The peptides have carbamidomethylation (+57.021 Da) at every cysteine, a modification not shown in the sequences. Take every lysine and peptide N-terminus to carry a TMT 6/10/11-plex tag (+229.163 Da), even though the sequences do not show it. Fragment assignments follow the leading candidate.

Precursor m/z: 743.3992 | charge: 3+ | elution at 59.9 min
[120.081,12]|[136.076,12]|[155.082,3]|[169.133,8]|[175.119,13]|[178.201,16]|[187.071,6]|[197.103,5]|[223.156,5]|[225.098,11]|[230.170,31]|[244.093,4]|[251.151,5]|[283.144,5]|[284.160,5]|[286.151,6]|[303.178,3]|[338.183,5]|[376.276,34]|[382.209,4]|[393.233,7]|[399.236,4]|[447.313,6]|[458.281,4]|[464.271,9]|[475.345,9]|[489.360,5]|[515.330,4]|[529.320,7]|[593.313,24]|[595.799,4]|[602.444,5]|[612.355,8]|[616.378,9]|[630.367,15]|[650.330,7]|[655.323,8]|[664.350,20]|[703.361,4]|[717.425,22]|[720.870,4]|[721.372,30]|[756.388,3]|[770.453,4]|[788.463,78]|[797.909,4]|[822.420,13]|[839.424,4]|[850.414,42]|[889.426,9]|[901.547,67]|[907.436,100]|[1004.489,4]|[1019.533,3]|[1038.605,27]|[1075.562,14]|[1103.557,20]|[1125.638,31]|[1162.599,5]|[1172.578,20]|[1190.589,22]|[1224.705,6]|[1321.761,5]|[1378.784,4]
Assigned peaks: y1 +R 175.119 | y2 +Q 303.178 | y4 +VL 515.330 | y5 +T 616.378 | y6 +T 717.425 | y7 +A 788.463 | y8 +L 901.547 | y9 +H 1038.605 | y10 +S 1125.638 | y11 +V 1224.705 | y12 +P 1321.761 | y13 +G 1378.784 | b1 +Y 393.233 | b2 +A 464.271 | b3 +E 593.313 | b4 +A 664.350 | b5 +G 721.372 | b6 +E 850.414 | b7 +G 907.436 | b8 +P 1004.489 | b9 +V 1103.557 | b10 +S 1190.589 | b12^2 +HL 720.870 | b13^2 +A 756.388 | y2-NH3 286.151 | y3-NH3 399.236 | y7-H2O 770.453 | b5-H2O 703.361 | b7-H2O 889.426 | b10-H2O 1172.578 | b11-H2O^2 655.323 | b14-H2O^2 797.909 | a6 822.420 | a9 1075.562 | a10 1162.599 | internal GP 155.082 | internal GE 187.071 | internal SH-CO 197.103 | internal HL-CO 223.156 | internal SH 225.098 | internal GEG 244.093 | internal HL 251.151 | internal PVS 284.160 | internal SHL 338.183 | immonium Y 136.076 | tag ion 230.170
Best candidate: YAEAGEGPVSHLATTVLQR
How sure: 99%
Modifications: only the fixed ones
Matched intensity: 83%
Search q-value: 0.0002
Protein match: Microsomal triglyceride transfer protein large subunit (Mttp, O08601)
Protein positions: 492-510
Protein's organism: Mus musculus
Observed mass: 2227.176 Da
Stretches of unproven order: V16-L17

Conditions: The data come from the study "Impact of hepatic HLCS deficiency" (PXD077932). Biological source: Mus musculus. Sample details: run type: fraction series; material: liver; genotype: Hlcs floxed; time: 24 h fasted; tmt mix: eGFP-injected control and iCre-injected Hlcs liver knockout; fraction: 5. Enzyme used for proteolysis: trypsin. Instrument: Orbitrap Fusion Lumos (fragmentation by HCD).